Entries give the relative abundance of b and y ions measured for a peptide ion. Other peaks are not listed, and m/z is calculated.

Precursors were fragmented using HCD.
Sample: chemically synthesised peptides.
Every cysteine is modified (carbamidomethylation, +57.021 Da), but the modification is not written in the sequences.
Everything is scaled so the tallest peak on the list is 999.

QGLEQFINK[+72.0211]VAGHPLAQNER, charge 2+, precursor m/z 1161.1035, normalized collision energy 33
175.119:229 "y(1)"
186.087:102 "b(2)"
428.214:134 "b(4)"
617.300:118 "y(5)"
827.437:994 "y(7)"
964.496:252 "y(8)"
1021.517:460 "y(9)"
1092.554:999 "y(10)"
1191.623:427 "y(11)"
1391.739:220 "y(12)"
1505.782:525 "y(13)"
1618.866:226 "y(14)"
1765.934:155 "y(15)"

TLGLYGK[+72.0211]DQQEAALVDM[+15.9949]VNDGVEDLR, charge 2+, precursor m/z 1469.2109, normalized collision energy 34
175.119:255 "y(1)"
215.139:114 "b(2)"
272.160:292 "b(3)"
288.203:999 "y(2)"
385.245:99 "b(4)"
403.230:155 "y(3)"
532.273:166 "y(4)"
631.341:65 "y(5)"
688.362:779 "y(6)"
803.389:128 "y(7)"
805.445:37 "b(7)"
917.432:292 "y(8)"
920.472:39 "b(8)"
1016.501:124 "y(9)"
1163.536:117 "y(10)"
1278.563:279 "y(11)"
1377.631:134 "y(12)"
1490.716:190 "y(13)"
1561.753:122 "y(14)"
1632.790:92 "y(15)"

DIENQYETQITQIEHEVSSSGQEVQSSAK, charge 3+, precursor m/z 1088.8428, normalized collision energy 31
147.113:280 "y(1)"
218.150:80 "y(2)"
229.118:999 "b(2)"
305.182:142 "y(3)"
310.174:13 "y(6)(2+)"
358.161:507 "b(3)"
392.214:262 "y(4)"
472.204:548 "b(4)"
510.751:4 "y(10)(2+)"
520.273:366 "y(5)"
554.267:4 "y(11)(2+)"
600.262:408 "b(5)"
619.341:212 "y(6)"
748.384:96 "y(7)"
763.326:181 "b(6)"
780.368:233 "y(15)(2+)"
844.890:110 "y(16)(2+)"
876.442:40 "y(8)"
892.368:32 "b(7)"
901.432:164 "y(17)(2+)"
933.464:118 "y(9)"
965.461:166 "y(18)(2+)"
986.450:90 "b(16)(2+)"
993.416:6 "b(8)"
1015.985:963 "y(19)(2+)"
1020.496:142 "y(10)"
1072.527:502 "y(20)(2+)"
1107.528:123 "y(11)"
1136.556:239 "y(21)(2+)"
1187.080:447 "y(22)(2+)"
1194.560:585 "y(12)"
1251.601:916 "y(23)(2+)"
1293.628:178 "y(13)"
1333.133:845 "y(24)(2+)"
1397.162:257 "y(25)(2+)"
1422.671:110 "y(14)"
1437.157:41 "b(25)(2+)"
1454.184:346 "y(26)(2+)"
1463.665:6 "b(12)"
1518.705:65 "y(27)(2+)"
1524.189:11 "b(27)(2+)"
1559.708:92 "b(28)(2+)"
1559.730:92 "y(15)"
1576.749:54 "b(13)"
1688.772:143 "y(16)"
1801.856:59 "y(17)"
1929.915:10 "y(18)"

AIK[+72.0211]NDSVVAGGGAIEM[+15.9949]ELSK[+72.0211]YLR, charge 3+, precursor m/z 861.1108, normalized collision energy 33
175.119:413 "y(1)"
185.128:92 "b(2)"
288.203:387 "y(2)"
351.177:12 "b(6)(2+)"
385.245:245 "b(3)"
400.711:36 "b(7)(2+)"
450.245:187 "b(8)(2+)"
451.266:517 "y(3)"
485.764:151 "b(9)(2+)"
499.287:22 "b(4)"
514.275:105 "b(10)(2+)"
542.785:87 "b(11)(2+)"
564.292:54 "y(8)(2+)"
571.296:104 "b(12)(2+)"
606.815:36 "b(13)(2+)"
614.314:102 "b(5)"
628.813:14 "y(9)(2+)"
651.382:359 "y(4)"
663.357:18 "b(14)(2+)"
685.355:22 "y(10)(2+)"
701.346:93 "b(6)"
738.414:999 "y(5)"
800.415:318 "b(7)"
841.925:14 "y(15)(2+)"
851.499:627 "y(6)"
899.483:164 "b(8)"
970.520:59 "b(9)"
980.541:561 "y(7)"
1027.542:33 "b(10)"
1084.563:17 "b(11)"
1127.577:440 "y(8)"
1141.585:59 "b(12)"
1212.622:102 "b(13)"
1256.619:674 "y(9)"
1369.703:196 "y(10)"
1440.740:44 "y(11)"
1497.762:49 "y(12)"
1554.783:44 "y(13)"
1611.805:130 "y(14)"
1682.842:86 "y(15)"
1781.910:18 "y(16)"

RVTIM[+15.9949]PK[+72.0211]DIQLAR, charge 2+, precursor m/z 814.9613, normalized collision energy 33
175.119:421 "y(1)"
246.156:51 "y(2)"
256.177:29 "b(2)"
357.224:26 "b(3)"
359.240:42 "y(3)"
457.760:29 "b(7)(2+)"
470.309:84 "b(4)"
487.299:27 "y(4)"
515.273:34 "b(8)(2+)"
571.816:28 "b(9)(2+)"
600.383:999 "y(5)"
617.344:114 "b(5)"
635.845:32 "b(10)(2+)"
715.410:37 "y(6)"
914.513:36 "b(7)"
915.526:33 "y(7)"
1012.579:275 "y(8)"
1029.540:340 "b(8)"
1142.624:58 "b(9)"
1159.614:35 "y(9)"
1270.682:61 "b(10)"
1454.804:67 "b(12)"
1472.814:49 "y(12)"